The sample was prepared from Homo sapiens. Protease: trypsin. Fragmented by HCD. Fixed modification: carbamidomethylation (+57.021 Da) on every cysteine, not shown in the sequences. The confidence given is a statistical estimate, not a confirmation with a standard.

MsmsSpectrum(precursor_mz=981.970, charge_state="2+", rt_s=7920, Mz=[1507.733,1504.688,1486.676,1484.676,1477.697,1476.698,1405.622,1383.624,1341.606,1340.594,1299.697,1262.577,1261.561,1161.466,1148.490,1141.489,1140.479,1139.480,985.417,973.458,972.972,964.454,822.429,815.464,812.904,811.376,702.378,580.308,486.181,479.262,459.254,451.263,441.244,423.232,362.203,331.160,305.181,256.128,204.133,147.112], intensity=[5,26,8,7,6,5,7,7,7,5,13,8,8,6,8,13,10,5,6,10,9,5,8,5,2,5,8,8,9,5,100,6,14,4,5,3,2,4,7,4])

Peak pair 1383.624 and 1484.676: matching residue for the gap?
The gap equals 101.052 and corresponds to threonine (T), which has a residue mass of 101.048.

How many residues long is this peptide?
Peptide length = 19 residues.

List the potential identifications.
LLDHTGGCMYISGVPGTGK [confident, 99%]

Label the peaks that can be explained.
ion	m/z
y1+ +K	147.112
y2+ +G	204.133
y3+ +T	305.181
y4+ +G	362.203
y5+ +P	459.254
y8+ +SGV	702.378
y9+ +I	815.464
y14+	1383.624
y15+ +T	1484.676
y16++ +H	811.376
b4+	479.262
b5+ +T	580.308
b9+	985.417
b10+ +Y	1148.490
b11+ +I	1261.561
b13+ +SG	1405.622
b14+ +V	1504.688
y5-H2O+	441.244
b14-H2O+	1486.676
a4+	451.263
a14+	1476.698
prec-H2O++	972.972
prec-NH3++	973.458
internal-PGT	256.128
a14+ iso1	1477.697